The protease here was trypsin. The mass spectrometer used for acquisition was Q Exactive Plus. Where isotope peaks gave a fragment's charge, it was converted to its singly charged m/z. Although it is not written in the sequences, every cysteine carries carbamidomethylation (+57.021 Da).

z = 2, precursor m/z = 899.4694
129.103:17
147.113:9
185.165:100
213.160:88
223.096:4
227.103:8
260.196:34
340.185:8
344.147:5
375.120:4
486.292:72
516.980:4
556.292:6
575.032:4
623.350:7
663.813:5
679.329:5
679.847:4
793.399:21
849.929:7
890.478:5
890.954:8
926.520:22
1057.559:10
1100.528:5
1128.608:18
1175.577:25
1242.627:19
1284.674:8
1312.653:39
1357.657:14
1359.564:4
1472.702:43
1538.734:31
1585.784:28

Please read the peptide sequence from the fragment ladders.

Precursor at m/z 899.4694 and 2+, hence neutral mass 1796.924 Da.

y series | from C-terminus | start H2O + H+ (19.018):
y1 147.113: +128.095 = K
y2 260.196: +113.083 = L/I
y4 486.292: +226.096 = a gap that fits E + P (order open)
y5 623.350: +137.058 = H
y7 926.520: +303.170 = a gap that fits F + R (order open)
y8 1057.559: +131.039 = M
y9 1128.608: +71.049 = A
y 1472.702: +344.094 = unidentified residues
y 1585.784: +113.082 = L/I
Whole peptide (MH+) minus the last y ion: 212.15 = a gap that fits L/I + V (order open)

With a proton (1.007) as the starting point, the b ladder from the N-terminus reads:
b2 213.160: +212.153 = a gap that fits L/I + V (order open)
b 556.292: +343.132 = unidentified residues
b 1175.577: +619.285 = unidentified residues
b 1312.653: +137.076 = H
b 1538.734: +226.081 = a gap that fits E + P (order open)
Taking water and the last b ion from MH+ leaves 241.19 = a gap that fits K + L/I (order open)

Between the cleavages of b 556.292 and y 1472.702, by the precursor mass: 230.06 = possibly D + D
Between the cleavages of b 556.292 and y 1128.608, by the precursor mass: 114.04 = N

Result: <212.153>L<230.06>NAM<303.170>H<226.081>LK, incomplete where a mass is shown. L = Leu or Ile.

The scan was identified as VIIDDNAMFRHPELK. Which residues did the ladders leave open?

212.153 Da is VI, whose residues add up to 212.152.
230.06 Da is DD, whose residues add up to 230.054.
303.170 Da is FR, whose residues add up to 303.170.
226.081 Da is PE, whose residues add up to 226.095.
Its calculated mass is 1796.924 Da, and the precursor gives 1796.924.

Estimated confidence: high
Interpreted peaks:
185.165 → a2
213.160 → b2
486.292 → y4
1472.702 → y12
1312.653 → b11
260.196 → y2
1538.734 → b13
1585.784 → y13
1175.577 → b10
926.520 → y7
793.399 → y13(2+)
1242.627 → y10
1128.608 → y9
129.103 → y1-H2O
1357.657 → y11
1057.559 → y8
147.113 → y1
227.103 → int(PE)
340.185 → int(PEL)
890.954 → precursor-NH3(2+)
849.929 → y14(2+)
623.350 → y5
556.292 → b5
890.478 → precursor-H2O(2+)
344.147 → int(IDD)
679.329 → y11(2+)